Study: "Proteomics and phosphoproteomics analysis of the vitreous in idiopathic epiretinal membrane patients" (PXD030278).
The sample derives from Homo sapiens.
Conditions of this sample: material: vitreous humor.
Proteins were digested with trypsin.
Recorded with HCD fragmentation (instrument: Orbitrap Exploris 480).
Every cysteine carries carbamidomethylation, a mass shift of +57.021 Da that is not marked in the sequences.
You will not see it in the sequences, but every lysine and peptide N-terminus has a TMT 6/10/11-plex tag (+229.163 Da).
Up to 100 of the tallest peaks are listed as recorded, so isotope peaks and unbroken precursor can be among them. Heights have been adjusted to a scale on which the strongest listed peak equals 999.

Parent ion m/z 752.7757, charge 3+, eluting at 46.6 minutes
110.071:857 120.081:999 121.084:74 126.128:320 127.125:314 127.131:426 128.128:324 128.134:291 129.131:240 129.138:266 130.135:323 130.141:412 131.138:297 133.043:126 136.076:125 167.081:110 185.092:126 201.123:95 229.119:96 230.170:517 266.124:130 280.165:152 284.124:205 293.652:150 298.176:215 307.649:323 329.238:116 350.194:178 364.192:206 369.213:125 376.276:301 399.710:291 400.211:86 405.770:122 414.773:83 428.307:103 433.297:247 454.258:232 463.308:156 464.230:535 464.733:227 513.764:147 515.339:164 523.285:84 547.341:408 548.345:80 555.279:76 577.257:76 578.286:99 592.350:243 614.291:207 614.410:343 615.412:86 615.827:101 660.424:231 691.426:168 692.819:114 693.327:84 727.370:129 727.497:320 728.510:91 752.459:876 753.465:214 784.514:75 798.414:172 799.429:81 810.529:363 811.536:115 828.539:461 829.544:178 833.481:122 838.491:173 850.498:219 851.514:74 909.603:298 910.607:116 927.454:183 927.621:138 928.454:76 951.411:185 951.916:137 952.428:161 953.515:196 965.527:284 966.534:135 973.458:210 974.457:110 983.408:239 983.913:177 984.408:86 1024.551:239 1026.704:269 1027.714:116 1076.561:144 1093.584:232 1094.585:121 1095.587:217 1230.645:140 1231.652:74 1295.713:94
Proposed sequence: VVSVLTVVHQDW(kyn)LNGK [fairly high]
Monoisotopic mass: 2255.3043 Da | Matched intensity: 47% | Bonds covered: 14 of 15 | From protein: Immunoglobulin heavy constant gamma 2 (IGHG2, P01859) | Residues: 181-196 | Organism: Homo sapiens | Observed mass: 2255.305 Da | Stretches of unproven order: none
Annotated peaks:
ion	m/z
imm. H	110.071
tag reporter	126.128
tag reporter	127.125
tag reporter	127.131
tag reporter	128.128
tag reporter	128.134
tag reporter	129.131
tag reporter	129.138
tag reporter	130.135
tag reporter	130.141
tag reporter	131.138
whole tag	230.170
b1	329.238
y1	376.276
b2	428.307
y2	433.297
b3	515.339
y3	547.341
y3 M+1	548.345
b4	614.410
b4 M+1	615.412
y8^2	615.827
y4	660.424
b5	727.497
b6-H2O	810.529
b6-H2O M+1	811.536
b6	828.539
b6 M+1	829.544
y5	850.498
b7-H2O	909.603
b7-H2O M+1	910.607
y6	965.527
y6 M+1	966.534
y7-NH3	1076.561
y7	1093.584
y7 M+1	1094.585
y8	1230.645
y8 M+1	1231.652